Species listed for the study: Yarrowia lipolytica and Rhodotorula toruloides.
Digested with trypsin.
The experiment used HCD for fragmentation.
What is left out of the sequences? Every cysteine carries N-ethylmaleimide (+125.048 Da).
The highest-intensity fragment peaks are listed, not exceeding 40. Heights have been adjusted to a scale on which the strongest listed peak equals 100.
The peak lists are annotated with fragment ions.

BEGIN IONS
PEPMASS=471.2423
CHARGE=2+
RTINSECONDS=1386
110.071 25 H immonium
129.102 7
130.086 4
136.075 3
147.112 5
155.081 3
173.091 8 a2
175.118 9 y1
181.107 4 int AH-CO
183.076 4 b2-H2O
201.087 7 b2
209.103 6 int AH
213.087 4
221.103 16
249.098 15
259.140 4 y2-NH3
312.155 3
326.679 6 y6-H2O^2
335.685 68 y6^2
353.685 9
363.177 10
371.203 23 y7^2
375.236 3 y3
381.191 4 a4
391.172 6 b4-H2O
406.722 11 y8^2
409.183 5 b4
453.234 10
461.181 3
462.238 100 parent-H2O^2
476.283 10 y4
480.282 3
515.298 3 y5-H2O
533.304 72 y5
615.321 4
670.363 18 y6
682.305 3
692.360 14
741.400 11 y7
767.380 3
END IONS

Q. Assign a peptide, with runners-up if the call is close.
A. EAAHGTVTR
Match probability: 99%
Competing matches: nothing close

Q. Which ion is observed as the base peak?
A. The ion observed at m/z 462.238 is parent-H2O^2. It represents the whole peptide after loss of water.

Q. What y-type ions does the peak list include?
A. y1, y3, y4, y5, y6, y7 and y8.

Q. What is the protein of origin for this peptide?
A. Isocitrate dehydrogenase [NADP] (YALI1_F06197g, A0A1D8NLW5, Yarrowia lipolytica), residues 329 to 337; the same sequence is also encoded elsewhere (other genes: 5).

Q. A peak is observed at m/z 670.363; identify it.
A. m/z 670.363: y6, the last 6 residues (HGTVTR), charge 1+.